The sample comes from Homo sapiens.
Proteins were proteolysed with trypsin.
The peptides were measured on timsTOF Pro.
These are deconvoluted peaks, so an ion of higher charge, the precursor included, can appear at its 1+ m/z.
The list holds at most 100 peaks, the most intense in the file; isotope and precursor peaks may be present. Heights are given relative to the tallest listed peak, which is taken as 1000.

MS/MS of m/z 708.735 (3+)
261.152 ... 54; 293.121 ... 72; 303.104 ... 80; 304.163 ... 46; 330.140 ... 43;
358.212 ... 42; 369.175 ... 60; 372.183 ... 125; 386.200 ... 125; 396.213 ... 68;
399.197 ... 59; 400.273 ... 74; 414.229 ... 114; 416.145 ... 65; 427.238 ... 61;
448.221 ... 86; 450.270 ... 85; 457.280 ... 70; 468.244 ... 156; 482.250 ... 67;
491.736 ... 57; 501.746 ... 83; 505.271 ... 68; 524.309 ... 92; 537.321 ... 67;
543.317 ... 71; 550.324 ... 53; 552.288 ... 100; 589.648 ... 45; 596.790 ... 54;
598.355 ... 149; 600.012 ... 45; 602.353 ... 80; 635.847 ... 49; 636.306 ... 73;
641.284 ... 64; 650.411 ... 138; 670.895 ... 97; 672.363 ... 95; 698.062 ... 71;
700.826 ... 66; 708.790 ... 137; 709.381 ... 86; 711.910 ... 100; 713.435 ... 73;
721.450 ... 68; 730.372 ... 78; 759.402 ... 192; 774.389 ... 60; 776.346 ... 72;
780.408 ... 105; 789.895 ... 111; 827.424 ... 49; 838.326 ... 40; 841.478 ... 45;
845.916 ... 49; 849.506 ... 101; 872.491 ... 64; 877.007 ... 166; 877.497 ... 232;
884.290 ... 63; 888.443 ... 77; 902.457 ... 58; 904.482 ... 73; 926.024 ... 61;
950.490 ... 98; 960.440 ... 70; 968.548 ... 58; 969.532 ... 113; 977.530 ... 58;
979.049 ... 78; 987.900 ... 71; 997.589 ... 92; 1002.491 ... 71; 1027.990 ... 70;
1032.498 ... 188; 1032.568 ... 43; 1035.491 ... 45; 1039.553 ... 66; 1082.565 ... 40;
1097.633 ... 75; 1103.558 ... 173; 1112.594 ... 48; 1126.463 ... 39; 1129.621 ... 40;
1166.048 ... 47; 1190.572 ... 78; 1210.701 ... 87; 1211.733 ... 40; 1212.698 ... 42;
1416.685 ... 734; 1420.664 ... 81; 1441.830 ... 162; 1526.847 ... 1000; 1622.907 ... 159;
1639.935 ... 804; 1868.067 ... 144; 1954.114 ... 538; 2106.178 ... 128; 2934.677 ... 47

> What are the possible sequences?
{"AVSNLLSTQLTFQAIHKPR": "high"}

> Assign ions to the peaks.
b4 = 372.183 | y3 = 400.273 | int TFQA = 448.221 | b5-NH3 = 468.244 | y4 = 537.321 | b6 = 598.355 | y5 = 650.411 | y12-NH3++ = 711.910 | y6 = 721.450 | y7 = 849.506 | y15++ = 877.007 | y17-H2O++ = 968.548 | y17++ = 977.530 | y9 = 1097.633 | y10 = 1210.701 | y13 = 1526.847 | y14-NH3 = 1622.907 | y14 = 1639.935 | y17 = 1954.114

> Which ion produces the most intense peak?
mz=1526.847; ion=y13; description=the last 13 residues (STQLTFQAIHKPR), charge 1+